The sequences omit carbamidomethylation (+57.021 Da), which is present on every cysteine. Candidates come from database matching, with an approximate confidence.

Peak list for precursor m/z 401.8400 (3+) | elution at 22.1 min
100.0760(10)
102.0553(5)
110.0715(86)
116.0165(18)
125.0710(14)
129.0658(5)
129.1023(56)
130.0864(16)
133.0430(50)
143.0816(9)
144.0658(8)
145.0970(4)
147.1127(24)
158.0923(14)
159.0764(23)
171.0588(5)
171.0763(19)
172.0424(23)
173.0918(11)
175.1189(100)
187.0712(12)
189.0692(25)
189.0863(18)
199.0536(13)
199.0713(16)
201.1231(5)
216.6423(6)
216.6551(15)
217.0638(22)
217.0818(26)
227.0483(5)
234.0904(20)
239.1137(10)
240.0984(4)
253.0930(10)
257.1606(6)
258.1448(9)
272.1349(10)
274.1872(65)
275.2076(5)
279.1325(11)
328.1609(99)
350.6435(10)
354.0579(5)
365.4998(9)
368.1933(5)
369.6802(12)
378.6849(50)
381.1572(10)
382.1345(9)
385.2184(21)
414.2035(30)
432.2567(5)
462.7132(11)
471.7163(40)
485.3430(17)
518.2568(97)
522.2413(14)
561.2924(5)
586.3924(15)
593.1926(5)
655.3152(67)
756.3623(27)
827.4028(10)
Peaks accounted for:
imm. E 102.06
imm. H 110.07
a1 133.04
internal AT-CO 145.10
y1-NH3 158.09
internal DA-CO 159.08
internal AT 173.09
y1 175.12
internal DA 187.07
internal TD-CO 189.09
internal TD-H2O 199.07
internal TD 217.08
a2 234.09
internal TH 239.11
internal HD 253.09
y2-NH3 257.16
y2 274.19
y5 2+ 328.16
y6-H2O 2+ 369.68
y6 2+ 378.68
internal HDE 382.13
y3-H2O 385.22
y7 2+ 414.20
y8-H2O 2+ 462.71
y8 2+ 471.72
y4 518.26
y9 2+ 522.24
y5 655.32
y6 756.36
y7 827.40
Candidate sequences: {"CTDATHDEVR": 0.99}
Formula: C46H74N16O20S
Calculated mass: 1202.4986 Da
Share of listed intensity explained: 69%
Bonds covered: 8 of 9
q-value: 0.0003
Measured neutral mass: 1202.498 Da
Residues whose order the peaks leave open: D7-E8

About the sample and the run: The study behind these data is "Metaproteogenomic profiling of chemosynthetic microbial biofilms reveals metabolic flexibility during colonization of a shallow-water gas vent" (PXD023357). Conditions of this sample: organism: microbial mat metagenome (Epsilon- and Gammaproteobacteria); material: filamentous microbial biofilm; setting: shallow-water marine gas vent, about 3 m depth; extract: total protein, Laemmli buffer and urea, in-gel trypsin digest; method: label-free nanoLC-MS/MS, C18, Q Exactive HF, data-dependent acquisition. The peptides come from proteins digested with trypsin.